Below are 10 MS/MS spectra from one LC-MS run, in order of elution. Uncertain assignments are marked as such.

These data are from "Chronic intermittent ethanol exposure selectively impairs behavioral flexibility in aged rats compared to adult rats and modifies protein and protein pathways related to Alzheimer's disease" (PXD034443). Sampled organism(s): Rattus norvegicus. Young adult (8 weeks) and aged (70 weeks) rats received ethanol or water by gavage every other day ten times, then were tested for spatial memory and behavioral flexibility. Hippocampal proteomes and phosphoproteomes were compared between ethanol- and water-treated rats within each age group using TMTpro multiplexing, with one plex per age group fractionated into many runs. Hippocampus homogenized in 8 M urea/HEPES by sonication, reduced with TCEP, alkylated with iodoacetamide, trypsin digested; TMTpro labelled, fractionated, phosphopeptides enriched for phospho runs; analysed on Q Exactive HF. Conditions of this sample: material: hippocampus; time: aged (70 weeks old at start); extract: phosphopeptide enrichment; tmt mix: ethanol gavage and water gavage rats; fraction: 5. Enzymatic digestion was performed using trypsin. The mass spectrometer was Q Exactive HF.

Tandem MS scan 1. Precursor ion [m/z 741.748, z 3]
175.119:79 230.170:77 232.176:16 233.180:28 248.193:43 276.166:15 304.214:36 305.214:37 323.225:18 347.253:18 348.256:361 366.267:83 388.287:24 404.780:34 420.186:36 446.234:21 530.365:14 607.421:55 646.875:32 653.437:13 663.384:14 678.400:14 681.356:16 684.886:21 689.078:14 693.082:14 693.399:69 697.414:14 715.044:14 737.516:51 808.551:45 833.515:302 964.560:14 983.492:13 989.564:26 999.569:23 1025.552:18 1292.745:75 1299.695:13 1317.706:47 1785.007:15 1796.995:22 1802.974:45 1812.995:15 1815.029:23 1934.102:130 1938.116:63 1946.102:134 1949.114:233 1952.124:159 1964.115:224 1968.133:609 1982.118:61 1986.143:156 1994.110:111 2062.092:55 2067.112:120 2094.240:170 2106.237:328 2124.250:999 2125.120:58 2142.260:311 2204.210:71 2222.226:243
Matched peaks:
175.119	y1
607.421	y2
304.214	y2^2
833.515	y4
737.516	b1
808.551	b2
404.780	b2^2
983.492	y5-17
989.564	y6-98
1317.706	y10-98
1292.745	b8-98
646.875	b8-98^2
305.214	whole tag
Rank 1: (+304.21)-K(+304.21)APSGSSS(+79.97)PEK(+304.21)R
Confidence: 0.80
Close rivals: (+304.21)-K(+304.21)APSGSS(+79.97)SPEK(+304.21)R (confidence 0.05)
The site of the modification is ambiguous.

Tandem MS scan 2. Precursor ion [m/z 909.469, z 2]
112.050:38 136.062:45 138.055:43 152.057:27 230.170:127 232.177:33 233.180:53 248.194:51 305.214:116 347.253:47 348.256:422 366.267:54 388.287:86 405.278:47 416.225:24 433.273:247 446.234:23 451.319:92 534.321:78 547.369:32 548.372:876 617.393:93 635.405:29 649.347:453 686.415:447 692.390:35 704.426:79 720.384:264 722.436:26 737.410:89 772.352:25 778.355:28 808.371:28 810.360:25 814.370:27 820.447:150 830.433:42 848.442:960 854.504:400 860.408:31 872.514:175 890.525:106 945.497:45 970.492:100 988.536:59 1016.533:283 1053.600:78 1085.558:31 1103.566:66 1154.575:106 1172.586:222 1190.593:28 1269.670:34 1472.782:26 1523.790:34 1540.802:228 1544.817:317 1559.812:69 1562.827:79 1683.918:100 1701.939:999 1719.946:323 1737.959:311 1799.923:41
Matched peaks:
451.319	y1
548.372	y2
970.492	y6
433.273	b1
534.321	b2
649.347	b3
720.384	b4
848.442	b5
945.497	b6
1016.533	b7
1103.566	b8
617.393	y3-98
704.426	y4-98
872.514	y6-98
830.433	b5-18
1085.558	b8-18
1172.586	b9-98
405.278	a1
692.390	a4
820.447	a5
988.536	a7
305.214	whole tag
Rank 1: (+304.21)-QTDAQPASS(+79.97)PK(+304.21)
Confidence: 0.95

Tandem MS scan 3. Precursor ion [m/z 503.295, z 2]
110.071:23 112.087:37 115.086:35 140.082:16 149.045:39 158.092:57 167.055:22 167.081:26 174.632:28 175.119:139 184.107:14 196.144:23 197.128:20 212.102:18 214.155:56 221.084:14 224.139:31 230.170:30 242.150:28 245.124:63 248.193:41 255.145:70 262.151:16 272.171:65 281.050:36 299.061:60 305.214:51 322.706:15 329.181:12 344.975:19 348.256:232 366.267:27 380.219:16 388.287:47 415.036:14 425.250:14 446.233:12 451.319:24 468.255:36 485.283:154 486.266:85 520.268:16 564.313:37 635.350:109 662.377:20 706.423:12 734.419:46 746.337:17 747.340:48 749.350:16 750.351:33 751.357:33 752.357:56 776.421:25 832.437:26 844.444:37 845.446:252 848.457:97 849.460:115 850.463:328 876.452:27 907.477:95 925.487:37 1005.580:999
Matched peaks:
175.119	y1
272.171	y2
564.313	b3
635.350	b4
734.419	b5
158.092	y1-17
255.145	y2-17
425.250	y4-17
706.423	a5
1005.580	prec
112.087	immonium R-17
305.214	whole tag
Rank 1: (+304.21)-GMAAVPR
Confidence: 0.90

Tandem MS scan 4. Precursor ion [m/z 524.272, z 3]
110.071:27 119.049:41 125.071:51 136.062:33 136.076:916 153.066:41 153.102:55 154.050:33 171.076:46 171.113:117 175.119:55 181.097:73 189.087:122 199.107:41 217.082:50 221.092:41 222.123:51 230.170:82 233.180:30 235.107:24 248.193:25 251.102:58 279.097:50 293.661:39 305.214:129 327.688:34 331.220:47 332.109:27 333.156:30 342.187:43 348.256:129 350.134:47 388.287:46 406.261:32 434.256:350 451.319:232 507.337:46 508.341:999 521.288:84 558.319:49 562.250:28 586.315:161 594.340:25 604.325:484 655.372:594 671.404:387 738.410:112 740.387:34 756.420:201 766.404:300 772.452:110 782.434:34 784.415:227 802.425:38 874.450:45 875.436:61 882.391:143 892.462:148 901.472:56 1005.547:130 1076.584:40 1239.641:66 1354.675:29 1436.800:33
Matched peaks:
451.319	y1
508.341	y2
671.404	y3
772.452	y4
434.256	b1
521.288	b2
327.688	y3-17^2
604.325	b3-98
802.425	b5-98
882.391	b5-18
406.261	a1
171.113	int PT-28
181.097	int PT-18
199.107	int PT
221.092	int YG
136.076	immonium Y
305.214	whole tag
Rank 1: (+304.21)-EST(+79.97)PTYGK(+304.21)
Confidence: 0.98

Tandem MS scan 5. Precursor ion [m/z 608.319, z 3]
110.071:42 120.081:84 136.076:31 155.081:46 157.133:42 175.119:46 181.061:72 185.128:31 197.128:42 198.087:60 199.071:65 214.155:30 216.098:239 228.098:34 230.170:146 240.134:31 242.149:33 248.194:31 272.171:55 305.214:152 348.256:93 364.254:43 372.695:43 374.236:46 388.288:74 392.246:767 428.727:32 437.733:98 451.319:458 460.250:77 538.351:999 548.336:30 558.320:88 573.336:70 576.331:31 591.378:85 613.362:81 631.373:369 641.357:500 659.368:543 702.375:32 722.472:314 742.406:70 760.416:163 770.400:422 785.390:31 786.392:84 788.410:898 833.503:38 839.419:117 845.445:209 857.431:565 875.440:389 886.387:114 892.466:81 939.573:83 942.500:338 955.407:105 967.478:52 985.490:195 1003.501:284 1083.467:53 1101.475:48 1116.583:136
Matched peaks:
451.319	y1
538.351	y2
722.472	y4
392.246	b1
576.331	b3
886.387	b5
1101.475	b7
591.378	y3-18
833.503	y5-17
558.320	b3-18
659.368	b4-98
788.410	b5-98
875.440	b6-98
955.407	b6-18
1003.501	b7-98
1083.467	b7-18
1116.583	b8-98
364.254	a1
548.336	a3
157.133	int LA-28
185.128	int LA
198.087	int SQ-18
214.155	int QL-28
216.098	int SQ
242.149	int QL
305.214	whole tag
Rank 1: (+304.21)-SPST(+79.97)ESQLASK(+304.21)
Confidence: 0.85
Close rivals: (+304.21)-SPS(+79.97)TESQLASK(+304.21) (confidence 0.15)
The site of the modification is ambiguous.

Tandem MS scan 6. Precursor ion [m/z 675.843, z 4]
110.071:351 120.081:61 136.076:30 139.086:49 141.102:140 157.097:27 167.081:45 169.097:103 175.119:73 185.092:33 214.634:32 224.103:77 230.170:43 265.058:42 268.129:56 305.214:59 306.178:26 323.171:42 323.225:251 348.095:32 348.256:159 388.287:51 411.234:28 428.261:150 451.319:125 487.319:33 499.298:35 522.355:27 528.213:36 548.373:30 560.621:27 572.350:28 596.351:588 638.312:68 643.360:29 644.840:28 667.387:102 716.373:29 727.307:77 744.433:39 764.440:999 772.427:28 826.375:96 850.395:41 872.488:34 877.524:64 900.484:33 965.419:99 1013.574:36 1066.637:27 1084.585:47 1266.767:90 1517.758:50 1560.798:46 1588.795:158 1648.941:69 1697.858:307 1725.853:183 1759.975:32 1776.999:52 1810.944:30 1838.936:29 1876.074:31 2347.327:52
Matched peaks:
175.119	y1
428.261	y4
214.634	y4^2
499.298	y5
596.351	y6
667.387	y7
764.440	y8
877.524	y9
411.234	y4-17
1517.758	b12-98
1588.795	b13-98
1725.853	b14-98
1838.936	b15-98
141.102	int PA-28
157.097	int VG
169.097	int PA
110.071	immonium H
305.214	whole tag
Rank 1: (+304.21)-S(+79.97)PTMEQAVQTASAHLPAPAPVGR
Confidence: 0.65
Close rivals: (+304.21)-SPTMEQAVQTAS(+79.97)AHLPAPAPVGR (confidence 0.15); (+304.21)-SPTMEQAVQT(+79.97)ASAHLPAPAPVGR (confidence 0.05); (+304.21)-SPT(+79.97)MEQAVQTASAHLPAPAPVGR (confidence 0.05)
The site of the modification is ambiguous.

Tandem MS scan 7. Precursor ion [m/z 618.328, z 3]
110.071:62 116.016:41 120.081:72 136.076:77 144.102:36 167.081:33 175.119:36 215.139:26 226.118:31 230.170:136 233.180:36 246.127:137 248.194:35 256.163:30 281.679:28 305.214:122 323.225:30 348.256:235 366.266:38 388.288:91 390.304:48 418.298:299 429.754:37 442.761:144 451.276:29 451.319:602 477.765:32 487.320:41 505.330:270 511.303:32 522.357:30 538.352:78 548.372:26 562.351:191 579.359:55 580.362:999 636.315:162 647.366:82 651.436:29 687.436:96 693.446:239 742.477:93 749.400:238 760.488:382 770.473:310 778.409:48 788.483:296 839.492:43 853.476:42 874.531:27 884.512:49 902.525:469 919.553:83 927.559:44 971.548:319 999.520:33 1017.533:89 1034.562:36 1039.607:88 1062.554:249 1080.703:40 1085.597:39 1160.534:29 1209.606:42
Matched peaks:
451.319	y1
580.362	y2
693.446	y3
853.476	y4
418.298	b1
505.330	b2
1160.534	b7
562.351	y2-18
281.679	y2-18^2
487.320	b2-18
687.436	b4-98
788.483	b5-98
902.525	b6-98
1062.554	b7-98
390.304	a1
305.214	whole tag
Rank 1: (+304.21)-LSLS(+79.97)TNC(+57.02)IEK(+304.21)
Confidence: 0.85
Close rivals: (+304.21)-LSLST(+79.97)NC(+57.02)IEK(+304.21) (confidence 0.10)
The site of the modification is ambiguous.

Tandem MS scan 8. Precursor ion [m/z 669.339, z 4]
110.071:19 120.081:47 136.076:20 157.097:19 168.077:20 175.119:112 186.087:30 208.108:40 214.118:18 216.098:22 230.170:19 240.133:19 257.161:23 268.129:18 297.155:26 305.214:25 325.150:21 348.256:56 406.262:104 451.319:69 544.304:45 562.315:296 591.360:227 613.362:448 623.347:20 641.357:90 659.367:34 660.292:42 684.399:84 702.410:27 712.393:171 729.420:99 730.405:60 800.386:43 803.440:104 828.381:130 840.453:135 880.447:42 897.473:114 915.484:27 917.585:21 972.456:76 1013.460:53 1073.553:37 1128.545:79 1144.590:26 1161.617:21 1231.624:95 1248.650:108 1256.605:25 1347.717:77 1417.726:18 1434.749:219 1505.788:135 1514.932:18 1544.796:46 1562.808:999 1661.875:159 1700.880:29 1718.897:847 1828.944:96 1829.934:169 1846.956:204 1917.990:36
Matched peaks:
175.119	y1
591.360	y5
803.440	y7
1161.617	y10
1248.650	y11
1347.717	y12
1434.749	y13
1505.788	y14
1562.808	y15
1661.875	y16
1718.897	y17
1846.956	y18
1917.990	y19
406.262	b1
660.292	b3
828.381	b5
1013.460	b7
257.161	y2-17
1073.553	y9-17
1144.590	y10-17
1231.624	y11-17
1417.726	y13-17
1544.796	y15-18
1700.880	y17-18
1828.944	y18-18
1829.934	y18-17
562.315	b3-98
659.367	b4-98
730.405	b5-98
915.484	b7-98
800.386	a5
157.097	int GV
186.087	int QG
214.118	int GVG
216.098	int GAS
297.155	int PAQ
120.081	immonium F
305.214	whole tag
Rank 1: (+304.21)-TSS(+79.97)PAQGVGASVSAMRPDLGFVR
Confidence: 0.70
Close rivals: (+304.21)-TS(+79.97)SPAQGVGASVSAMRPDLGFVR (confidence 0.30)
The site of the modification is ambiguous.

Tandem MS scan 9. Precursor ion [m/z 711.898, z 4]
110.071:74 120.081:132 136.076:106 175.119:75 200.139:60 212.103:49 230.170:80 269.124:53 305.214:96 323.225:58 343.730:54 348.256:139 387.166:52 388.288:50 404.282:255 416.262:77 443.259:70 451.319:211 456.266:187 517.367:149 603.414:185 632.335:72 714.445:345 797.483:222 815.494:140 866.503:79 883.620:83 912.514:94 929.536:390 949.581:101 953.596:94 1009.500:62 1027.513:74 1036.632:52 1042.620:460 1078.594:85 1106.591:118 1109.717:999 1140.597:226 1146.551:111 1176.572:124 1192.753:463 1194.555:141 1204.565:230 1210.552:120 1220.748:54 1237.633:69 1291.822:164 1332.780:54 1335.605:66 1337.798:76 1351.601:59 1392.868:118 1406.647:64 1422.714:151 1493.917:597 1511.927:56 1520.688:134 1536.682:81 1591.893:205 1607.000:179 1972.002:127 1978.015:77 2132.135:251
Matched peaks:
451.319	y1
883.620	y2
1109.717	y4
1591.893	y8
404.282	b1
517.367	b2
1027.513	b6
1140.597	b7
1192.753	y5-98
1291.822	y6-98
1392.868	y7-98
1493.917	y8-98
1607.000	y9-98
714.445	b4-98
815.494	b5-98
929.536	b6-98
1009.500	b6-18
1042.620	b7-98
305.214	whole tag
Rank 1: (+304.21)-VIS(+79.97)QTNLITTVT(+79.97)PEK(+304.21)K(+304.21)
Confidence: 0.85
Close rivals: (+304.21)-VISQT(+79.97)NLITTVT(+79.97)PEK(+304.21)K(+304.21) (confidence 0.15)
The site of the modification is ambiguous.

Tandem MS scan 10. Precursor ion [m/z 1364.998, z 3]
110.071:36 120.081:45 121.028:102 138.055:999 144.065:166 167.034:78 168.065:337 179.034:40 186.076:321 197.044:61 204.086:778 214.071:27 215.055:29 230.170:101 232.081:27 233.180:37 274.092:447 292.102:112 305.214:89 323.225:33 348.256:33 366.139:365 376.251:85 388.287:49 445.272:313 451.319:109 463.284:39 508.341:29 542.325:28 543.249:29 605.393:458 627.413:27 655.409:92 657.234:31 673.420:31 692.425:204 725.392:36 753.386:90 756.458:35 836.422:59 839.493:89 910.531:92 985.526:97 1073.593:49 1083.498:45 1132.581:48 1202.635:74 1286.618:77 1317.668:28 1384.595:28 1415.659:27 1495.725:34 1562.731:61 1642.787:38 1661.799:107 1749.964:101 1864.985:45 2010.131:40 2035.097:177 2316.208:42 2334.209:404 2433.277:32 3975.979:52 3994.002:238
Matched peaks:
451.319	y1
508.341	y2
605.393	y3
692.425	y4
839.493	y5
910.531	y6
1073.593	y7
1202.635	y8
1317.668	y9
1749.964	y10
1864.985	y11
2035.097	y13
2334.209	y16
2433.277	y17
376.251	b1
543.249	b2
753.386	b4
1083.498	b7
1384.595	b10
2316.208	y16-18
445.272	b2-98
542.325	b3-98
655.409	b4-98
756.458	b5-98
836.422	b5-18
985.526	b7-98
1286.618	b10-98
1415.659	b11-98
1562.731	b12-98
1661.799	b13-98
348.256	a1
725.392	a4
120.081	immonium F
305.214	whole tag
Rank 1: (+304.21)-AS(+79.97)PITNDGEDEFVPSDGIDK(+304.21)DEYAFSPGK(+304.21)
Confidence: 0.99